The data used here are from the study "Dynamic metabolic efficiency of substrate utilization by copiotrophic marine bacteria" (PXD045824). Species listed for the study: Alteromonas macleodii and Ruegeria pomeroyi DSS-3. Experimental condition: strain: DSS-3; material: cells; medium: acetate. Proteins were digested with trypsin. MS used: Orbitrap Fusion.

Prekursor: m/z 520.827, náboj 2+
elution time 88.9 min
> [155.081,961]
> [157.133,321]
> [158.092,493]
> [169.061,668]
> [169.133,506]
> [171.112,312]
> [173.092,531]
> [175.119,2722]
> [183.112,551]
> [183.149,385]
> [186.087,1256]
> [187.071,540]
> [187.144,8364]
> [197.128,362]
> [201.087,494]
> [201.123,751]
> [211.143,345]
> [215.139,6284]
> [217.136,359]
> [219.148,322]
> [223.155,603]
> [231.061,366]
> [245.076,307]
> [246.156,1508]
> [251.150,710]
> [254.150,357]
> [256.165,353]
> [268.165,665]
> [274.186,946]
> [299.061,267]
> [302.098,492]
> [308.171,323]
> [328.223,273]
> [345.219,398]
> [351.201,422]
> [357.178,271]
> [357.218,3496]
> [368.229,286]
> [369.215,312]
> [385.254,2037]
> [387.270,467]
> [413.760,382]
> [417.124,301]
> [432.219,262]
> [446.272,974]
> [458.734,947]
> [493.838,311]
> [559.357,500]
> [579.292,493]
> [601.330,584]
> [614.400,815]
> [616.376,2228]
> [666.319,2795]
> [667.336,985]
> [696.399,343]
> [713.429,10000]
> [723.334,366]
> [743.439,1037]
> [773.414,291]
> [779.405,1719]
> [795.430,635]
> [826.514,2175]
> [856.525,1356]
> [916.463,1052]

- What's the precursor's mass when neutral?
  1039.639 Da [(m/z − 1.00728) × 2].

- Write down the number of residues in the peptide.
  Residue count: 10.

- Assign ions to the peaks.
  y(7) 713.43, a(2) 187.14, b(2) 215.14, y(7)^2 357.22, y(1) 175.12, y(6) 616.38, y(8) 826.51, y(2) 246.16, y(4) 446.27, int. PG 155.08, int. TV 201.12, int. LPG 268.17, int. TV-H2O 183.11, y(5) 559.36, y(1)-NH3 158.09, int. LP-CO 183.15, y(8)^2 413.76, b(2)-H2O 197.13, int. LP 211.14, y(7)-NH3 696.40, int. GL 171.11, int. PGLT 369.22, b(3) 328.22

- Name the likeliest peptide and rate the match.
  1. TILPGLTVAR (99%)
Likely interfering peptide: IDDEGLHISFGEAR (3+, m/z 520.25): y(4) 432.22, y(5) 579.29, y(6) 666.32, y(7) 779.41, y(8) 916.46